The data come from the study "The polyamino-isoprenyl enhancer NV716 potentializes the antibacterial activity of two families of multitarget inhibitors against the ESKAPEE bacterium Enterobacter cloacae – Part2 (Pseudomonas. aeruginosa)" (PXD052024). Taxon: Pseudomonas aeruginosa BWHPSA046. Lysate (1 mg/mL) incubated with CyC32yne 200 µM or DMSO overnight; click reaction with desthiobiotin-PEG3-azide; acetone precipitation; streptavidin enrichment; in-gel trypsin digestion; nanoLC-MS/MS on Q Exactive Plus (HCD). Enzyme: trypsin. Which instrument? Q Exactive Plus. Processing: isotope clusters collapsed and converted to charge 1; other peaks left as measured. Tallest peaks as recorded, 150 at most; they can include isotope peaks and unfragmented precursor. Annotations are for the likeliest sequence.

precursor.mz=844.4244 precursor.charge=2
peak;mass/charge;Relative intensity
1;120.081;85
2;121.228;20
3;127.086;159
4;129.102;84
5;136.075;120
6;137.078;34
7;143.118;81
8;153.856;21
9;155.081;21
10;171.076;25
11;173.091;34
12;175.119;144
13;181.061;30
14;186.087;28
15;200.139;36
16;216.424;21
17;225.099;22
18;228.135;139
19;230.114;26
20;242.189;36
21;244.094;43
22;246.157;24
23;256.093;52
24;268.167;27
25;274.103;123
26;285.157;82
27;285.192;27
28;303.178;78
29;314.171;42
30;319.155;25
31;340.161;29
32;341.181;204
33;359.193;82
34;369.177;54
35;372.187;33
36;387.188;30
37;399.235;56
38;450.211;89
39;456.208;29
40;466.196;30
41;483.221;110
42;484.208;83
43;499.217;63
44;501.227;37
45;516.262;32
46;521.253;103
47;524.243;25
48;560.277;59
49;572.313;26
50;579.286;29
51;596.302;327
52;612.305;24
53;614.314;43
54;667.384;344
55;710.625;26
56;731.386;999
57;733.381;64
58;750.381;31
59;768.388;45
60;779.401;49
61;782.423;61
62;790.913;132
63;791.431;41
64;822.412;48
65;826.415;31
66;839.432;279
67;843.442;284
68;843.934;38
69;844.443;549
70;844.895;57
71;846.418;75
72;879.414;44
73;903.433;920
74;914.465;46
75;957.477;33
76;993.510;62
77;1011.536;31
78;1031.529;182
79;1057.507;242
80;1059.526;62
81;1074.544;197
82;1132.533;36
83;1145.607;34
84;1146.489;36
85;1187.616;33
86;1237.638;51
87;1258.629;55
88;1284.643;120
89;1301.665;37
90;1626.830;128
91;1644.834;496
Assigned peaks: 175.119 is y1+ +R, 303.178 is y2+ +Q, 450.211 is y3+ +M(ox), 521.253 is y4+ +A, 731.386 is y6+ +PL, 846.418 is y7+ +D, 903.433 is y8+ +G, 1074.544 is y9+ +K(carb), 1187.616 is y10+ +L, 1301.665 is y11+ +N, 274.103 is b3+ +ESG, 387.188 is b4+ +I, 501.227 is b5+ +N, 614.314 is b6+ +L, 957.477 is b9+ +K(carb)GD, 667.384 is y6-CH4SO+, 839.432 is y8-CH4SO+, 1057.507 is y9-NH3+, 1284.643 is y11-NH3+, 256.093 is b3-H2O+, 369.177 is b4-H2O+, 483.221 is b5-H2O+, 484.208 is b5-NH3+, 596.302 is b6-H2O+, 768.388 is b7-NH3+, 359.193 is a4+, 200.139 is int(IN-CO), 228.135 is int(IN), 285.157 is int(GIN), 285.192 is int(LK(carb)), 372.187 is int(SGIN), 399.235 is int(NLK(carb))
Ranked matches:
1. ESGINLK(carb)GDPLAM(ox)QR - 90%
Modified residues: carbamylation on K7 and oxidation on M13
Monoisotopic mass: 1686.8359 Da
Matched intensity: 54%
Source protein: Chaperone protein DnaK (dnaK, Q9HV43)
Position in protein: 247-261
Taxon: Pseudomonas aeruginosa
Precursor neutral mass: 1686.834 Da
Order not shown by the fragments: E1-G3, P10-L11